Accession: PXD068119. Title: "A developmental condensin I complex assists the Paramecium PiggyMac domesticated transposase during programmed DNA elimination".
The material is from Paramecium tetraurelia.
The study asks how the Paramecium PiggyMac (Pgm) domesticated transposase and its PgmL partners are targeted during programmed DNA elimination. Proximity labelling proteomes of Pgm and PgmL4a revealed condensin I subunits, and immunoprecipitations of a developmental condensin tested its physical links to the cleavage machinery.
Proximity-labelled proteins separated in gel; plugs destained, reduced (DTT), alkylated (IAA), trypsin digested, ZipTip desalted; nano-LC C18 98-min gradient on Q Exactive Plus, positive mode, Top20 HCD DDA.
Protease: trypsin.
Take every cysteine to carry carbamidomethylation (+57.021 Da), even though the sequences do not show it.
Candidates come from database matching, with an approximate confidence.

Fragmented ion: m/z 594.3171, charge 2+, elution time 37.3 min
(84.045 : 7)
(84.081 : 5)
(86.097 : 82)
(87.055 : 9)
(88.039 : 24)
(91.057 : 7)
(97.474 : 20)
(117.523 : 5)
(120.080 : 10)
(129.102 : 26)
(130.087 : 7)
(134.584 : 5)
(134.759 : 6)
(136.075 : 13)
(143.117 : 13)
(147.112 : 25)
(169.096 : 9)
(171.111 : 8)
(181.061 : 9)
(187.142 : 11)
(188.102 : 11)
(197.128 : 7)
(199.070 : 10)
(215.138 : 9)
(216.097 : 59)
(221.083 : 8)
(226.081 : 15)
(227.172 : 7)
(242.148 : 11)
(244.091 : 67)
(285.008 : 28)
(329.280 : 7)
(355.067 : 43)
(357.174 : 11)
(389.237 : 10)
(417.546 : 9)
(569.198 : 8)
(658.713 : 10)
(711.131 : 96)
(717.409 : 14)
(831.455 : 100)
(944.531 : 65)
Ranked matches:
#1 NEINSQLELK, probability 0.99
Molecular formula: C50H86N14O19
Calculated mass: 1186.6194 Da
Mass error: +0.2 ppm
Explained intensity: 57%
Backbone bonds with an ion: 5 of 9
Taxon: Paramecium tetraurelia
Order not fixed by the main ion series: N1-E2, S5-L7, E8-L9
Fragment annotation: Imm-E-H2O at 84.045, Imm-K-NH3 at 84.081, Imm-L/I at 86.097, a1 at 87.055, y1-H2O at 129.102, y1-NH3 at 130.087, y1 at 147.112, a2 at 216.097, b2-H2O at 226.081, int. QL at 242.148, b2 at 244.091, b3 at 357.174, y3 at 389.237, y6 at 717.409, y7 at 831.455, y8 at 944.531